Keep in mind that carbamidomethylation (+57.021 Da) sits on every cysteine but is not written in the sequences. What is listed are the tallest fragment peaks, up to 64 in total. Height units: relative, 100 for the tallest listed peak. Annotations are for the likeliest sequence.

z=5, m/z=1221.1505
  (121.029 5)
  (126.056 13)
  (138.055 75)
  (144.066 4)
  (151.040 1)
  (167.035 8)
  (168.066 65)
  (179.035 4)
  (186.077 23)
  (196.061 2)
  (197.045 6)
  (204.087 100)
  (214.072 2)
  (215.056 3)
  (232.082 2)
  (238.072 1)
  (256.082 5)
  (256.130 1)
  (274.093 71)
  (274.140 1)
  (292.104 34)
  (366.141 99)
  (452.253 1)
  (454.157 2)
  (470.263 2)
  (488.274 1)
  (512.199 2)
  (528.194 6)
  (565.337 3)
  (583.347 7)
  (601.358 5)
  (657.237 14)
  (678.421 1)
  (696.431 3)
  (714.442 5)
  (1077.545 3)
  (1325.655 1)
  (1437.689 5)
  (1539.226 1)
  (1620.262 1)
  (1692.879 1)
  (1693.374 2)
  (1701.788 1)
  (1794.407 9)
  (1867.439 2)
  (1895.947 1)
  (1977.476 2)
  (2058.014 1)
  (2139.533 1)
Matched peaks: none made
Leading candidate: unassigned
Observed mass: 6100.716 Da

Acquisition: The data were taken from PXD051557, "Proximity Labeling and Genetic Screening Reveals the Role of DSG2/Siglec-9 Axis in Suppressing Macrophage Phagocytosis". Sample from Homo sapiens. Conditions of this sample: strain: A375 melanoma cell line; material: cells; extract: streptavidin enrichment of biotinylated proteins. Cleavage enzyme: trypsin. Mass spectrometer: Q Exactive. Fragmentation method: HCD.